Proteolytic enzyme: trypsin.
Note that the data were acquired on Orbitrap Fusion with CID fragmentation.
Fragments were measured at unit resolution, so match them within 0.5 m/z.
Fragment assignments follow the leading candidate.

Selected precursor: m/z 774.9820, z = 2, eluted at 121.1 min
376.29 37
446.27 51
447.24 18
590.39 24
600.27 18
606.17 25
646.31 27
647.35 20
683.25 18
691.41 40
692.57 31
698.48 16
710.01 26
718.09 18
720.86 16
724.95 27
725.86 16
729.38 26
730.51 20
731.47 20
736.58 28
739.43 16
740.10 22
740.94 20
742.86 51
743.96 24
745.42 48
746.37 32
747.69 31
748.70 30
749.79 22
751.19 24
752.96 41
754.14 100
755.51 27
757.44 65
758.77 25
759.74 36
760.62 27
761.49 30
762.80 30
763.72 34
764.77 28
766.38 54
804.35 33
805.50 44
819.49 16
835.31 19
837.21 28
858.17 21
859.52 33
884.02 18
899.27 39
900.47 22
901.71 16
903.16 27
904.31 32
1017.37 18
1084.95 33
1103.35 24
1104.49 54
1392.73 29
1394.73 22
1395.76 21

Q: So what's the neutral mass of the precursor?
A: 1547.949 Da = 2 × (m/z − 1.00728).

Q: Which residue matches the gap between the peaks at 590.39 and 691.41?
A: A gap of 101.02 fits threonine (T), residue mass 101.05.

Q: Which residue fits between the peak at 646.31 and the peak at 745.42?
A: The two peaks differ by 99.11; this matches valine (V), residue mass 99.07.

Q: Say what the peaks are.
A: y1 +K[TMT6plex] = 376.29 | y3 +TL = 590.39 | y4 +T = 691.41 | y5 +L = 804.35 | b2 +[TMT6plex]-TD = 446.27 | b4 +SL = 646.31 | b5 +V = 745.42 | b2 13C = 447.24

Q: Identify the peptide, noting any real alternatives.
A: [TMT6plex]-TDSLVLTTLK[TMT6plex]
Probability: 0.98
Other possibilities: none